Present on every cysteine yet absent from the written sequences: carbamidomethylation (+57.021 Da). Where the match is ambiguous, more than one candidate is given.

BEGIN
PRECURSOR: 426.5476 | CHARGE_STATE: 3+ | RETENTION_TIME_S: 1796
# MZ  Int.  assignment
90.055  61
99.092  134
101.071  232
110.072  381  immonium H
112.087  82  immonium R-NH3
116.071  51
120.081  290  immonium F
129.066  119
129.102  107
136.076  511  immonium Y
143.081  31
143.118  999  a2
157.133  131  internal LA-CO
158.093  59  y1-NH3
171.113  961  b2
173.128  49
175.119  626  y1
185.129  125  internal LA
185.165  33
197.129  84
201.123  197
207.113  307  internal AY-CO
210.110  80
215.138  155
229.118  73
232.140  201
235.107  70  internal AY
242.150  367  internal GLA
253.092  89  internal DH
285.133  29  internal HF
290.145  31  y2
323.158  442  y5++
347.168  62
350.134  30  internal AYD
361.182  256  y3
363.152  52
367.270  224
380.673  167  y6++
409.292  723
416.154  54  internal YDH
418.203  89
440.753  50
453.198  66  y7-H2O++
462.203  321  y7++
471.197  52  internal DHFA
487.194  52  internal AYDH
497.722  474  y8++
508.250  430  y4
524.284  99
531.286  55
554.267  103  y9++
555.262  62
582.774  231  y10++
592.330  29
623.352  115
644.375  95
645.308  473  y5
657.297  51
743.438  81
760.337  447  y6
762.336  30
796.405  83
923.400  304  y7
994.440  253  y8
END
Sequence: IGLAYDHFADR [99%]
PTMs: none | Elemental formula: C58H84N16O17 | Calculated monoisotopic mass: 1276.6200 Da | Share of listed intensity explained: 72% | Bonds covered: 10 of 10 | Neutral mass: 1276.621 Da | Order taken from the database: none
Likely also present: GASAIHVILADGR, charge 3, m/z 427.24; its peaks: 129.066 [b2], 232.140 [y2], 347.168 [y3], 418.203 [y4], 531.286 [y5], 644.375 [y6], 743.438 [y7]

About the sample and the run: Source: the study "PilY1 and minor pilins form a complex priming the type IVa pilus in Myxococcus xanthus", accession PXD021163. The sample originates from Myxococcus xanthus DK 1622. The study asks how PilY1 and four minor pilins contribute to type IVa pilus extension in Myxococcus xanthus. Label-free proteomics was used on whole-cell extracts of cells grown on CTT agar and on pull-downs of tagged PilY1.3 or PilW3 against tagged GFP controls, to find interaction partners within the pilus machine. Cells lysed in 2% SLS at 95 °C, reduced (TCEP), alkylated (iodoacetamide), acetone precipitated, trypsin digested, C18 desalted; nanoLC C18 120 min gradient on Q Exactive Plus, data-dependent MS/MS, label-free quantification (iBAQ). Sample conditions: strain: DK1622 derivative. The proteins underwent trypsin digestion.